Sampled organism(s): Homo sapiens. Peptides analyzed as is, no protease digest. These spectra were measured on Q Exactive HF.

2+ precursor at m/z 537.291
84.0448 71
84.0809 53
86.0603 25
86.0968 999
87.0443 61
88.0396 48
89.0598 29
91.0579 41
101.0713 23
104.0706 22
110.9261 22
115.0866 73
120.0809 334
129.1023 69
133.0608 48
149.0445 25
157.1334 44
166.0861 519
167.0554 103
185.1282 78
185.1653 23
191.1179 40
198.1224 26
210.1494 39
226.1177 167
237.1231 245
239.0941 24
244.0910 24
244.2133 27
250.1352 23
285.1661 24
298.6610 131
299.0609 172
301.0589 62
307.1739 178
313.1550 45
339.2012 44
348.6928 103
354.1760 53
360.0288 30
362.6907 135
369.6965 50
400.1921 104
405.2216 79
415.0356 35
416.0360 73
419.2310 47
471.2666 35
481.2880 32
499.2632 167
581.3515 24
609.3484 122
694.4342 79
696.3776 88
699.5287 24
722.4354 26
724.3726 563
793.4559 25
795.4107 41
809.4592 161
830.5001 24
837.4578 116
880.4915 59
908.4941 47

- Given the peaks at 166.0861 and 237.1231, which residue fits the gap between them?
  Difference 71.0370, in line with alanine (A) (residue mass 71.0371).

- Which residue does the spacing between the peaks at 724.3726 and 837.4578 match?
  A residue mass of 113.0841, that of leucine or isoleucine (L/I), matches the observed gap of 113.0852.

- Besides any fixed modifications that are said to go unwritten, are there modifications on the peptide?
  No, none.

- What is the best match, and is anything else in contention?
  DQRVPQIAF
Estimated probability: 0.99

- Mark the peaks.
  84.0448	imm. Q-17
86.0968	imm. L/I
88.0396	a1
101.0713	imm. Q
120.0809	imm. F
157.1334	int(IA-28)
166.0861	y1
185.1282	int(IA)
198.1224	int(PQ-28)
226.1177	int(PQ)
237.1231	y2
244.0910	b2
250.1352	b4^2
285.1661	int(QR)
298.6610	b5^2
339.2012	int(PQI)
354.1760	b6-17^2
362.6907	b6^2
400.1921	b3
419.2310	b7^2
471.2666	y8-17^2
481.2880	int(QRVP)
499.2632	b4
696.3776	a6
724.3726	b6
809.4592	a7
837.4578	b7
908.4941	b8

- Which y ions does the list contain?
  y1 and y2.

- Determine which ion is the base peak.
  You are looking at imm. L/I at m/z 86.0968, which corresponds to the immonium ion of leucine or isoleucine.